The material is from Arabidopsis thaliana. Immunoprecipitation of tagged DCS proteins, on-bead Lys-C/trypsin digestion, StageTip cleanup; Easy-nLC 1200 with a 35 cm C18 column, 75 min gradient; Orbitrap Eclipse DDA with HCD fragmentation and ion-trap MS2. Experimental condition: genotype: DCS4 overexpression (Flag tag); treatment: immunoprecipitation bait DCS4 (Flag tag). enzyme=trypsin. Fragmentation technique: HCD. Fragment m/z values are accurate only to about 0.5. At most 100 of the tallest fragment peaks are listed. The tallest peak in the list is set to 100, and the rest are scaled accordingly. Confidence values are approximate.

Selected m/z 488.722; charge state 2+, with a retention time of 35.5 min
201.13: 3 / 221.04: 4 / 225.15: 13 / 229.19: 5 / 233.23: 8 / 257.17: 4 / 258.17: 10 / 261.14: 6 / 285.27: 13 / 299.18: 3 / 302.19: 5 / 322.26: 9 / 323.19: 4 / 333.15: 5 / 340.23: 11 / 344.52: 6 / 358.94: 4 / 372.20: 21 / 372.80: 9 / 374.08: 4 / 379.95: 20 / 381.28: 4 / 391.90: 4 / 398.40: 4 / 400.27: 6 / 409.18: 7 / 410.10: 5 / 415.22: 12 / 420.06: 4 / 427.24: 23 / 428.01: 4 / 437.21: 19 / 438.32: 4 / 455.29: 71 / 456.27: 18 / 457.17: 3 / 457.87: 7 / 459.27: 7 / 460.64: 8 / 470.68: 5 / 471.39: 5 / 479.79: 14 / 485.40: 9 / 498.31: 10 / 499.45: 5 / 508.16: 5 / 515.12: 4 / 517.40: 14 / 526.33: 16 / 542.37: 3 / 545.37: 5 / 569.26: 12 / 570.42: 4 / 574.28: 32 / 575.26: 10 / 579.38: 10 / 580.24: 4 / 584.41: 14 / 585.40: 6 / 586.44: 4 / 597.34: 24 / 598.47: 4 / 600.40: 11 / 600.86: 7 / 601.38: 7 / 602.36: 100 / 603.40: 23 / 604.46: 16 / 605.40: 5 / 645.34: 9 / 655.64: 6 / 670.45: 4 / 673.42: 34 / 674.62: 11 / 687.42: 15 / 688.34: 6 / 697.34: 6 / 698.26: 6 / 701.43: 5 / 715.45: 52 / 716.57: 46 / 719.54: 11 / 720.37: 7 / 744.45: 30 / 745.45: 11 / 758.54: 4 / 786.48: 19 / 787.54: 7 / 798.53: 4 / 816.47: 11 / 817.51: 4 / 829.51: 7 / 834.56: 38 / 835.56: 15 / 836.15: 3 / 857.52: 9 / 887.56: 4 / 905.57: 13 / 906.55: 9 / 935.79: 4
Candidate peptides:
* AADDSHFLT (prob. 0.99)
Elemental formula: C42H61N11O16
Matched intensity: 23%
Bonds covered: 8 of 8
Neutral mass: 975.429 Da
Termini: one end was not made by the enzyme
Assigned peaks:
233.23: y2
258.17: b3
479.79: prec-18^2+
517.40: y4
579.38: b6-18
580.24: b6-18 isotope
597.34: b6
598.47: b6 isotope
604.46: y5
605.40: y5 isotope
701.43: y6-18
719.54: y6
744.45: b7
745.45: b7 isotope
816.47: y7-18
817.51: y7-18 isotope
829.51: a8
834.56: y7
835.56: y7 isotope
857.52: b8
887.56: y8-18
905.57: y8
906.55: y8 isotope